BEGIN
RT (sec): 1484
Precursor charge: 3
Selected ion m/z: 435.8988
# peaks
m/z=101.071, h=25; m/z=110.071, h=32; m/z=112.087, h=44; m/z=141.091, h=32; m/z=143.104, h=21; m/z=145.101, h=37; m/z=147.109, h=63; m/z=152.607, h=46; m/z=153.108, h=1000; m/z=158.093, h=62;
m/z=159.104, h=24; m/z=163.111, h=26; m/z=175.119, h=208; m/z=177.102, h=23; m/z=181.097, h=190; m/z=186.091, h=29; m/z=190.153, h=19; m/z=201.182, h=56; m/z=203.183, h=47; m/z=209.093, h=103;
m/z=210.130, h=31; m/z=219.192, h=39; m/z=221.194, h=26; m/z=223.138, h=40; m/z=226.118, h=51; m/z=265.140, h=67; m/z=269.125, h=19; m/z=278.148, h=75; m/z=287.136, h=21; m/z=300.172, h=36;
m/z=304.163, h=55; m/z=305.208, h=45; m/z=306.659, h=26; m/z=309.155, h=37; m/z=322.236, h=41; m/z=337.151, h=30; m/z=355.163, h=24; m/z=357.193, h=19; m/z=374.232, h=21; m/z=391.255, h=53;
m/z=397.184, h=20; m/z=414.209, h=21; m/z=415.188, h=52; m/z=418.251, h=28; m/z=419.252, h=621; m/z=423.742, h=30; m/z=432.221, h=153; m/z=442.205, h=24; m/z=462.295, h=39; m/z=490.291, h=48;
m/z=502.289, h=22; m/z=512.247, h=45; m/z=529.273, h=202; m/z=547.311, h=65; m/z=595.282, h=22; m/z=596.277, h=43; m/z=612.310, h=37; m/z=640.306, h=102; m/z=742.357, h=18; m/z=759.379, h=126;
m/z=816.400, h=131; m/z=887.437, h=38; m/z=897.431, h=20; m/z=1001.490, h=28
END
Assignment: [+304.2054]-NAGFT[-18.0106]PQER (good, 90%)
Theoretical neutral mass: 1304.6780 Da
Precursor mass error: -2.6 ppm
Intensity explained: 50%
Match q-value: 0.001
Order not fixed by the main ion series: none
Fragment annotation: 101.071 (immonium Q) | 112.087 (immonium R-17) | 158.093 (y(1)-17) | 175.119 (y(1)) | 181.097 (internal T[-18.0106]P) | 226.118 (internal PQ) | 265.140 (y(4)(2+)) | 287.136 (y(2)-17) | 304.163 (y(2)) | 306.659 (y(5)(2+)) | 309.155 (internal T[-18.0106]PQ) | 337.151 (internal PQE-18) | 355.163 (internal PQE) | 414.209 (y(3)-18) | 419.252 (b(1)) | 432.221 (y(3)) | 462.295 (a(2)) | 490.291 (b(2)) | 512.247 (y(4)-17) | 529.273 (y(4)) | 547.311 (b(3)) | 595.282 (y(5)-17) | 612.310 (y(5)) | 742.357 (y(6)-17) | 759.379 (y(6)) | 816.400 (y(7)) | 887.437 (y(8))

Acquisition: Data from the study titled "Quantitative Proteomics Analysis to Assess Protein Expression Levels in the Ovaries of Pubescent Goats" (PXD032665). The origin of the sample is Capra hircus. Conditions of this sample: strain: Anhui white goat; material: ovary; itraq mix: prepubertal and pubertal ovaries. The peptides come from proteins digested with trypsin. The experiment used Q Exactive HF as its mass spectrometer.